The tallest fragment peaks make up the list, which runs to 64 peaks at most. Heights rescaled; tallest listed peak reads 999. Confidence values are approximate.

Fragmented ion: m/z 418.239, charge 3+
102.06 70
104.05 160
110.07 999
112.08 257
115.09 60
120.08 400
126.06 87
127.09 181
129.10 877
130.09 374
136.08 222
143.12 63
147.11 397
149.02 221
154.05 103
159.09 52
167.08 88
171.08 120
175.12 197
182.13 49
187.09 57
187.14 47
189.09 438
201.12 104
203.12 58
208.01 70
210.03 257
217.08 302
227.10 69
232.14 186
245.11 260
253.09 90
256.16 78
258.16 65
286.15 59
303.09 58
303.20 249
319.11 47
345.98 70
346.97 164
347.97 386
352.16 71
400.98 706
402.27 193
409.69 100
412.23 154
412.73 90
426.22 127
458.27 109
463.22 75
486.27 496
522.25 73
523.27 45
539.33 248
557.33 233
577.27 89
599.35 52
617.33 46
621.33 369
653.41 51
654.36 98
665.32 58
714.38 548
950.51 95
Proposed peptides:
#1 LRSEIDHVK[+27.9949]K: 0.90
Modifications: formylation on K9
Molecular formula: C54H93N17O17
Theoretical neutral mass: 1251.6935 Da
Share of listed intensity explained: 44%
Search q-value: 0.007
Observed mass: 1251.695 Da
Order not shown by the fragments: L1-E4
Identified fragments: immonium H (110.07); y(1)-H2O (129.10); b(6) (714.38); b(4) (486.27); y(1) (147.11); y(1)-NH3 (130.09); y(2) (303.20); y(4) (539.33); y(3) (402.27); b(2)-NH3++ (127.09); parent-H2O+++ (412.23); b(7)++ (426.22); a(4) (458.27); y(5) (654.36); b(8) (950.51); internal DHV (352.16); immonium E (102.06); b(5) (599.35)

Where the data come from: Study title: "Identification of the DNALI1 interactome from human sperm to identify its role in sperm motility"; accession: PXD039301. The sample was sourced from Homo sapiens. Sample details: material: sperm; treatment: IgG control immunoprecipitation; extract: immunoprecipitate, in-gel digest. Enzymatic digestion was performed using trypsin. Measurements were performed with Orbitrap Fusion as the instrument. Fragment peaks have been charge-reduced to 1+ wherever their charge could be determined.